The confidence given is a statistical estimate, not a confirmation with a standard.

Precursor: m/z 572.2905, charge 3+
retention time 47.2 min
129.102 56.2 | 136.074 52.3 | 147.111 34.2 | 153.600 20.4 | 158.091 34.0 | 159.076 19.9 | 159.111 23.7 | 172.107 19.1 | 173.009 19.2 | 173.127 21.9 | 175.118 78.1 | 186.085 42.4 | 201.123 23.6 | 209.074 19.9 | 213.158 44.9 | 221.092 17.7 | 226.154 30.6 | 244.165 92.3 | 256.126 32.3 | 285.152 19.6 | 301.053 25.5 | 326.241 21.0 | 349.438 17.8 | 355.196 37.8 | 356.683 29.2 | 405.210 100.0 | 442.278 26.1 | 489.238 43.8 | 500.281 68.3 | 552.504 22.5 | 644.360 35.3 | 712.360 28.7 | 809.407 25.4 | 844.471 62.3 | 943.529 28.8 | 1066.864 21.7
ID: NASENQQVSLTGIEPK, 90%
Error: -2.1 ppm | Bonds covered: 6 of 15 | From protein: Putative Lipoprotein, TraT related (NITMOv2_4832, A0A0K2GJR9) | Taxon: Nitrospira moscoviensis | Measured neutral mass: 1713.850 Da
Matched peaks: 129.102 [y1-H2O] | 147.111 [y1] | 158.091 [a2] | 186.085 [b2] | 226.154 [y2-H2O] | 244.165 [y2] | 355.196 [y3-H2O] | 644.360 [y6] | 844.471 [y8] | 943.529 [y9]

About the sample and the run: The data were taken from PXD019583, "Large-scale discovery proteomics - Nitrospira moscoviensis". The specimen is from Nitrospira moscoviensis. Sample details: run type: fraction series; strain: M-1; genome: NZ_CP011801.1; material: cells; medium: NOB mineral salts medium with nitrite; setting: membrane bioreactor, steady state; extract: soluble protein fraction, high pH reversed-phase fractionated; fraction: high pH fraction 2. Cleaved with trypsin. Spectra from Q Exactive.